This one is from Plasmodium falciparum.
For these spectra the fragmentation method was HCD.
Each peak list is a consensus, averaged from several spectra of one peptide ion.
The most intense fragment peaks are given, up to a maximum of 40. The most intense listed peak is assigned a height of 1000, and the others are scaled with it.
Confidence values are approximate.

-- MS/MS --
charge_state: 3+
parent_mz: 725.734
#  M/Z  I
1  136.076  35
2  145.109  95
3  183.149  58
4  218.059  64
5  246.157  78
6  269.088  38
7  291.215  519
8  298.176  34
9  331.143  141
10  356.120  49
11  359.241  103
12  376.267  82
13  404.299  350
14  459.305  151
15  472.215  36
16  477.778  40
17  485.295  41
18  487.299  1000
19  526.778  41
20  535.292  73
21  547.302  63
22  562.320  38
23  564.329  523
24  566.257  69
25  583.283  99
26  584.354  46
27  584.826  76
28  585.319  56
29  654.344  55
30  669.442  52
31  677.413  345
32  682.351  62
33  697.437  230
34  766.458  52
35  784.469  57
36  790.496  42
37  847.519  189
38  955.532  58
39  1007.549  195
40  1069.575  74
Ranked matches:
  [+144.1021]-TLQPLSGNNVC[+57.0215]GLLC[+57.0215]IK[+144.1021], 0.99
Calculated monoisotopic mass: 2174.1795 Da
Bond coverage: 15 of 16
Residues whose order the peaks leave open: G7-N8
Labelled peaks:
whole tag	145.11
int. C[+57.0215]G	218.06
b1	246.16
y1	291.22
int. PLS	298.18
int. C[+57.0215]GL	331.14
b2	359.24
y2	404.30
a3	459.31
b3	487.30
y3-NH3	547.30
y3	564.33
int. PLSGNN	583.28
b4	584.35
a5	669.44
y4	677.41
b5	697.44
b6-H2O	766.46
b6	784.47
y5	790.50
y6	847.52
b8	955.53
y7	1007.55
b9	1069.58